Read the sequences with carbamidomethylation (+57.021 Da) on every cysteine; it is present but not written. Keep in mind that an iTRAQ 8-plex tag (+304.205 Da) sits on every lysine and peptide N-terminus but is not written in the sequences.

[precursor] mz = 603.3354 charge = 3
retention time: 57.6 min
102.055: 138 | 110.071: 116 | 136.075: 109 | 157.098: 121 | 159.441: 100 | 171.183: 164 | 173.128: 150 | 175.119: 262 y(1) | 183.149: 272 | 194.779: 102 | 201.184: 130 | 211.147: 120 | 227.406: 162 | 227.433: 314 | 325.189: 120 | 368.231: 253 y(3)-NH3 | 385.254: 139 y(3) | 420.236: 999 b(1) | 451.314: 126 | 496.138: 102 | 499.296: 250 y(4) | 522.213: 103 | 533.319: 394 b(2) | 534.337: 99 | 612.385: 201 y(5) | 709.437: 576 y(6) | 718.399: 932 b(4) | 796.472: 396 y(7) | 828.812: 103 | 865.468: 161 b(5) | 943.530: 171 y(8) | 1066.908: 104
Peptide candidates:
- DIANFFSPLNPIR (prob. 0.99)
Error: -5.1 ppm; Share of listed intensity explained: 63%; Measured neutral mass: 1806.984 Da; Order taken from the database: A3-N4, P11-I12

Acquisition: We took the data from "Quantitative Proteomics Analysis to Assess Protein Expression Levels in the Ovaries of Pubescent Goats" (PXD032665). Species: Capra hircus. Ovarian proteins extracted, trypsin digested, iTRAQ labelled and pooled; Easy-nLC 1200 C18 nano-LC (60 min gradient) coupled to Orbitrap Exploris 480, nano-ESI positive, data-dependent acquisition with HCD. Sample details: strain: Anhui white goat; material: ovary; itraq mix: prepubertal and pubertal ovaries. Digestion of the proteins employed trypsin.